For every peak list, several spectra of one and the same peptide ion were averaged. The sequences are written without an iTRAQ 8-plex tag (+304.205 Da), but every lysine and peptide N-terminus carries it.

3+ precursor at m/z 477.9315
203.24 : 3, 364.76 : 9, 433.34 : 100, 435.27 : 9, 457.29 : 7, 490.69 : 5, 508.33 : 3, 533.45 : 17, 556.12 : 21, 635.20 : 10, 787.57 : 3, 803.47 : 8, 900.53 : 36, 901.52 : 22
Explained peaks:
| m/z | ion |
|---|---|
| 803.47 | y6 |
| 900.53 | y7 +P |
| 433.34 | b1 +Q |
| 787.57 | b5 |
| 556.12 | b7^2 +WH |
| 364.76 | y5-H2O^2 |
| 901.52 | y7 iso1 |
Ranking:
  QVPGTWHFR (prob. 99%)
Modifications: only the fixed ones
Chemical formula: C60[13C]7H98N19[15N]O15
Monoisotopic mass: 1430.7726 Da
Bond coverage: 5 of 8

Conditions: The sample originates from Arabidopsis thaliana. Acquired with CID fragmentation. Fragment tolerance: 0.5 m/z.